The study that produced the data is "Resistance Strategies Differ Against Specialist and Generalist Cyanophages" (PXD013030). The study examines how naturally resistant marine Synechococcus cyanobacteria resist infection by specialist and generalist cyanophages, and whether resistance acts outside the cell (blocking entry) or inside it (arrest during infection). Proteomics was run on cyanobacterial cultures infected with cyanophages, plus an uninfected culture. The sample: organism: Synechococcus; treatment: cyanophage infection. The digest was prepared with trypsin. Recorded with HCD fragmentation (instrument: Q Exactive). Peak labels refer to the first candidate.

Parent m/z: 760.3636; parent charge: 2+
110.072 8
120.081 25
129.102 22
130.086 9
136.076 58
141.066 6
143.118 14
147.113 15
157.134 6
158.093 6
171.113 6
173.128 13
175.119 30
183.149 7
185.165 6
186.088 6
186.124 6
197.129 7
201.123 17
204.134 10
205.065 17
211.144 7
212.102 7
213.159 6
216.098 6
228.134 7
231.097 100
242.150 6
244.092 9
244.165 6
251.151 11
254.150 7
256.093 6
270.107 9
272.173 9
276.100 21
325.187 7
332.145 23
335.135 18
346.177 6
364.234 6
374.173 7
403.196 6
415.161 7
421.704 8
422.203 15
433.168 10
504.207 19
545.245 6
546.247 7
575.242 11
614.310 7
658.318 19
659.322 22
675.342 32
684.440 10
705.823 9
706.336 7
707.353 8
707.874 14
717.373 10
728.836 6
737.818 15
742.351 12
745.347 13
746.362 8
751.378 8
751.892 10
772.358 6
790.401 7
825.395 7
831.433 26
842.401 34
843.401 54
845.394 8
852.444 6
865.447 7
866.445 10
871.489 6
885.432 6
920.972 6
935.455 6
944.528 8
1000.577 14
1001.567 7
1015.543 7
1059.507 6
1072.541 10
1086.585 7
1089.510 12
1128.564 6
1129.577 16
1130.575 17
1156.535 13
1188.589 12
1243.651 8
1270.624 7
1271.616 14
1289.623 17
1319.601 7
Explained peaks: H immonium (110.072), F immonium (120.081), Y immonium (136.076), a2 (173.128), GGA internal (186.088), b2 (201.123), y2 (231.097), y3 (332.145), b3-H2O (346.177), b4-H2O (403.196), y8++ (422.203), y7 (772.358), y8-H2O (825.395), y8 (843.401), b11 (1089.510), y12 (1156.535), b12 (1188.589), b13-H2O (1271.616), b13 (1289.623), y13 (1319.601)
Ranking:
1) ISYGGAQAHFGVTPD (high)
Error: +1.5 ppm
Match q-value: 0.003
Precursor neutral mass: 1518.713 Da
Termini: one end was not made by the enzyme